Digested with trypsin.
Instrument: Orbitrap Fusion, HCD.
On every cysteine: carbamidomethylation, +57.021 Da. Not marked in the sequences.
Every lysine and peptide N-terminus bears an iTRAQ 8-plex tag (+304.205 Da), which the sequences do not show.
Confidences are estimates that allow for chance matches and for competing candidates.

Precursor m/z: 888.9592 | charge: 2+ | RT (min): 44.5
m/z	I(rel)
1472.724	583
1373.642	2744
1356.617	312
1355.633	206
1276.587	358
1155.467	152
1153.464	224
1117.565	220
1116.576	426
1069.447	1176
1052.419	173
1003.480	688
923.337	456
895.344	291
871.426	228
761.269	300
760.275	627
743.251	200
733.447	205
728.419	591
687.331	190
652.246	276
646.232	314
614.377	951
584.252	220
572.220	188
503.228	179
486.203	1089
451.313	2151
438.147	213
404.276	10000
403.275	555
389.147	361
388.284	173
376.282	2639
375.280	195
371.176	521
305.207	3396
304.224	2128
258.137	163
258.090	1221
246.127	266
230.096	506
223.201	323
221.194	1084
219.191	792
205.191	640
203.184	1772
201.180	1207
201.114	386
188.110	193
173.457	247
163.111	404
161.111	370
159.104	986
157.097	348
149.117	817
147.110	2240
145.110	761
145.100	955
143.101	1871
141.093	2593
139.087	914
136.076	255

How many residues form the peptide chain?
9 amino acid residues.

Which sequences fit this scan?
* VPCLDCNYK | 0.99

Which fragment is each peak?
451.313	y_1
614.377	y_2
728.419	y_3
1003.480	y_5
1116.576	y_6
1276.587	y_7
1373.642	y_8
687.331	y_8(2+)
404.276	b_1
871.426	y_4-NH3
1355.633	y_8-H2O
1356.617	y_8-NH3
376.282	a_1
389.147	int. CLD
646.232	int. PCLDC
760.275	int. PCLDCN
136.076	immonium Y

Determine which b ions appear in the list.
b1.